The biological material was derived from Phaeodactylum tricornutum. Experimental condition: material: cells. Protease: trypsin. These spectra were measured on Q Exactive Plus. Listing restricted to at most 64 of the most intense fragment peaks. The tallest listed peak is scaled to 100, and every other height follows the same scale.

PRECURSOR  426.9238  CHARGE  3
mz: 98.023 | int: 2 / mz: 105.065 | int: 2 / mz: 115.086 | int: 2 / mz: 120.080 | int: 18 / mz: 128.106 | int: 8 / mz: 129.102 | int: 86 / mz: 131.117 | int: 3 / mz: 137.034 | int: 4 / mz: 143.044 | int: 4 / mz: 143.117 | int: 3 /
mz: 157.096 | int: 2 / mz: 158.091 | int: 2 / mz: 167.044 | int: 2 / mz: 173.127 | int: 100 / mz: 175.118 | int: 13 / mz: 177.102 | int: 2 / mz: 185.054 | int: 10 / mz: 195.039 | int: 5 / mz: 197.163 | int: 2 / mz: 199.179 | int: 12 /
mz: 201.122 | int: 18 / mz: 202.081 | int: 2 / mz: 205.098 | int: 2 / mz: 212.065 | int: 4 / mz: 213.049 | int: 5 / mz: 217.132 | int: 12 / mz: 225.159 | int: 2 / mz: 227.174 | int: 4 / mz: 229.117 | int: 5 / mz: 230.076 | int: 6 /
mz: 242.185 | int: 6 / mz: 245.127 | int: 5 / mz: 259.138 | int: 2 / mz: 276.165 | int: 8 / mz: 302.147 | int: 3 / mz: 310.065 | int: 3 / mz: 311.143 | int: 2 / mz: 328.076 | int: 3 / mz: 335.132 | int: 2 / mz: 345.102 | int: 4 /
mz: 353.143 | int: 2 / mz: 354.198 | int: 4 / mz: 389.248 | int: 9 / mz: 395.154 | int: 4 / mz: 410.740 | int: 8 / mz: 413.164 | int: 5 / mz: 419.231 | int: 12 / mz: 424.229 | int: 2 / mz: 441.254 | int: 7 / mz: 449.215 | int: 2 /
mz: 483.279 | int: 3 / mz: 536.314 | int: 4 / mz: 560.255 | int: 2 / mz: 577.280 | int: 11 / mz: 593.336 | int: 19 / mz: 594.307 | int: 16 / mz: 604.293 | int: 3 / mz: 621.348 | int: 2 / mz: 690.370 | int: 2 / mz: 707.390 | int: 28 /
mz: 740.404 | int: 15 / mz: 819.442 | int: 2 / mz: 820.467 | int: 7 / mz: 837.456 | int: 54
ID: SILKPFGFLTR
ID confidence: almost certain
Also possible: none found
PTMs: none
Chemical formula: C62H99N15O14
Calculated mass: 1277.7496 Da
Intensity explained: 54%
Protein match: Small ribosomal subunit protein uS9c (rps9, A0T0K2)
Residues: 104-114
Precursor neutral mass: 1277.750 Da
Stretches of unproven order: S1-I2
Annotation:
a2	173.127
y7	837.456
y5	593.336
immonium F	120.080
b2	201.122
y6	740.404
y1	175.118
internal IL-CO	199.179
y7 2+	419.231
internal PF-CO	217.132
y3	389.248
y2	276.165
internal LK	242.185
internal PF	245.127
internal IL	227.174
y4	536.314
y8 2+	483.279
internal PFG	302.147
y2-NH3	259.138
internal PFGF	449.215
y1-NH3	158.091
y7-H2O	819.442